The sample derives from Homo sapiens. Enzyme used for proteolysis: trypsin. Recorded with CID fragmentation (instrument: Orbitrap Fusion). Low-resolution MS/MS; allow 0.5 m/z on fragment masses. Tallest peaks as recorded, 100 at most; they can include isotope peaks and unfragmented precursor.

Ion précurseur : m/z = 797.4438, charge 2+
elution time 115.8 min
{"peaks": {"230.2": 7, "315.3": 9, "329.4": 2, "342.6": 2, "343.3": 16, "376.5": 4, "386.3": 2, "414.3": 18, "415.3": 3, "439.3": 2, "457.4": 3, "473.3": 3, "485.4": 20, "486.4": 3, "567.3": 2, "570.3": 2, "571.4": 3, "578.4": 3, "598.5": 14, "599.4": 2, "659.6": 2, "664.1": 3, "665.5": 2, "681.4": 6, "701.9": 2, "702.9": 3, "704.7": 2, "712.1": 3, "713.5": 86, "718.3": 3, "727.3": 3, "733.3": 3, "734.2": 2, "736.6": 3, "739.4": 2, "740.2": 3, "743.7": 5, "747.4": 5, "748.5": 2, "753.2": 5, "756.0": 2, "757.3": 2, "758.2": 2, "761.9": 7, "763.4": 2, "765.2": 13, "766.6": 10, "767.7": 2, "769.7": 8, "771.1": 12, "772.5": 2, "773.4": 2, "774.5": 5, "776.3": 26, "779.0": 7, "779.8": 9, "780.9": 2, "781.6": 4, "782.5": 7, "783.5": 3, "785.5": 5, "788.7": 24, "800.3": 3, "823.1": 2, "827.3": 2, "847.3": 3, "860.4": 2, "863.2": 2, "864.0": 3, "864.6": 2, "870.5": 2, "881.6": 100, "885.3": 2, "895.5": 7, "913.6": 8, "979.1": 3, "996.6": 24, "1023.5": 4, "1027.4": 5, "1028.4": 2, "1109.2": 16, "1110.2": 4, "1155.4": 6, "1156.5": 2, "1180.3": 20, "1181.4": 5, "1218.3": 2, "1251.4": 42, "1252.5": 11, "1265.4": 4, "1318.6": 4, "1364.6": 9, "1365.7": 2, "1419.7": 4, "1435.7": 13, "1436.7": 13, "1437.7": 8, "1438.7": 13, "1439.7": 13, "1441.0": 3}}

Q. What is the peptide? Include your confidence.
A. (+229.16)-IAAIDSLNQYTR [high, 99%]

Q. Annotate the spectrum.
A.
y3 +YTR	439.3
y4 +Q	567.3
y5 +N	681.4
y7 +SL	881.6
y8 +D	996.6
y11 +AAI	1251.4
b1 +(+229.16)-I	343.3
b2 +A	414.3
b3 +A	485.4
b4 +I	598.5
b5 +D	713.5
b7 +SL	913.6
b11	1419.7
b6-H2O	782.5
b7-H2O	895.5
a1	315.3
a2	386.3
a3	457.4
precursor-H2O(2+)	788.7
b2 iso1	415.3
b3 iso1	486.4
b4 iso1	599.4
b6-H2O iso1	783.5
y11 iso1	1252.5

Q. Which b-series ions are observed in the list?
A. b1, b2, b3, b4, b5, b7 and b11.

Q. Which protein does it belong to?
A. Kynurenine--oxoglutarate transaminase 3 (KYAT3, Q6YP21), residues 88 to 99.

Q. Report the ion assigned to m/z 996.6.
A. The ion observed at m/z 996.6 is y8. It represents the last 8 residues (DSLNQYTR), charge 1+.